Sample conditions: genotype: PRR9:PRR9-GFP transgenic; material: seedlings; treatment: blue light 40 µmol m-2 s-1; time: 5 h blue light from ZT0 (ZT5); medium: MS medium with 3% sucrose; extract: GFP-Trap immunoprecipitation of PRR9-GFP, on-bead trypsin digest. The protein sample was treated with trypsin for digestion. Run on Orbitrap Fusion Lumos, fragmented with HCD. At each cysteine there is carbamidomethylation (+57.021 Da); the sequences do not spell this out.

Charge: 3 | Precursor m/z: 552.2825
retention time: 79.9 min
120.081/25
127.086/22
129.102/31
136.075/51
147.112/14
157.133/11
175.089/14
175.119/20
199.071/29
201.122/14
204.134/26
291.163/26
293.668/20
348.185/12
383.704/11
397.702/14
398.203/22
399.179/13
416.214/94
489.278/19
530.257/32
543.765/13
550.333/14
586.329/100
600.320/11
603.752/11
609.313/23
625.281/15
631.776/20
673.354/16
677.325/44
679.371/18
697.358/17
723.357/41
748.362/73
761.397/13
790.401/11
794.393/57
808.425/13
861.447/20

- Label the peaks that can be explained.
  imm. F 120.081, y1-H2O 129.102, y1 147.112, y2 204.134, b8(2+) 397.702, y4-H2O 398.203, b4 399.179, y4 416.214, y5 530.257, b6 609.313, y6 677.325, b7 723.357, y7 748.362, y15-H2O(2+) 790.401, b8 794.393, y8 861.447

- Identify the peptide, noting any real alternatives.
  GHFGPINALAFNPDGK (prob. 0.99)

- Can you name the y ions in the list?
  y1, y2, y4, y5, y6, y7 and y8.

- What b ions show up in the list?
  b4, b6, b7 and b8.

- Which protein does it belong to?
  Eukaryotic translation initiation factor 3 subunit I (TIF3I1, Q38884), residues 288 to 303; the same sequence is also encoded elsewhere (other genes: 1).